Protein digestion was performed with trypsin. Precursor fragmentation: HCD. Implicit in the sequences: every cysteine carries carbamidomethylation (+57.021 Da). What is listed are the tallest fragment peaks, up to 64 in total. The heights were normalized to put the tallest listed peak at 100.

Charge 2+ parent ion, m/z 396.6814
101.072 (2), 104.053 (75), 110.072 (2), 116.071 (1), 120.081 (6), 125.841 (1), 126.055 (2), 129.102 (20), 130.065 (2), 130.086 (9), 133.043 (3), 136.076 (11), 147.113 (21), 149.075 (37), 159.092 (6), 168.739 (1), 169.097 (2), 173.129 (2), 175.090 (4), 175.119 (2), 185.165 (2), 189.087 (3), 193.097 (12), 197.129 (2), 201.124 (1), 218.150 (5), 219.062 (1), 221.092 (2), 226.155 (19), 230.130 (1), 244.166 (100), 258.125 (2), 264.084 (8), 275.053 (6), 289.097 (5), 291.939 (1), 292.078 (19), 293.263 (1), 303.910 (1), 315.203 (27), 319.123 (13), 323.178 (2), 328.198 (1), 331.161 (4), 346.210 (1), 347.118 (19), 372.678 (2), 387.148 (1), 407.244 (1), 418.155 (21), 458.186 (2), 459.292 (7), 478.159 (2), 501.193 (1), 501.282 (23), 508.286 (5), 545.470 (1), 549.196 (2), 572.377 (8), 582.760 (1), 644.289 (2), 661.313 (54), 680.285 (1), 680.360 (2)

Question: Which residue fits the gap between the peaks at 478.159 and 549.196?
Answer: Observed 71.037, residue mass 71.037, matched to alanine (A).

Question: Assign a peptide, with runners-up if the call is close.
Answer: MCWAPK - confident, 98%

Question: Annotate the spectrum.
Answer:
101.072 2 n/a
104.053 75 M immonium
110.072 2 n/a
116.071 1 n/a
120.081 6 n/a
125.841 1 n/a
126.055 2 n/a
129.102 20 y1-18
130.065 2 n/a
130.086 9 y1-17
133.043 3 C(cam) immonium
136.076 11 n/a
147.113 21 y1
149.075 37 n/a
159.092 6 W immonium
168.739 1 n/a
169.097 2 AP internal
173.129 2 n/a
175.090 4 n/a
175.119 2 n/a
185.165 2 n/a
189.087 3 n/a
193.097 12 n/a
197.129 2 n/a
201.124 1 n/a
218.150 5 n/a
219.062 1 n/a
221.092 2 n/a
226.155 19 y2-18
230.130 1 WA-28 internal
244.166 100 y2
258.125 2 WA internal
264.084 8 a2
275.053 6 n/a
289.097 5 n/a
291.939 1 n/a
292.078 19 b2
293.263 1 n/a
303.910 1 n/a
315.203 27 y3
319.123 13 CW-28 internal
323.178 2 n/a
328.198 1 n/a
331.161 4 y5(2+)
346.210 1 n/a
347.118 19 CW internal
372.678 2 n/a
387.148 1 n/a
407.244 1 n/a
418.155 21 CWA internal
458.186 2 n/a
459.292 7 n/a
478.159 2 b3
501.193 1 n/a
501.282 23 y4
508.286 5 n/a
545.470 1 n/a
549.196 2 b4
572.377 8 n/a
582.760 1 n/a
644.289 2 y5-17
661.313 54 y5
680.285 1 n/a
680.360 2 n/a

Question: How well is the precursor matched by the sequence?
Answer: The error is +3.0 ppm relative to the theoretical m/z of 396.6802.

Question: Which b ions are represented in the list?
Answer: b2, b3 and b4.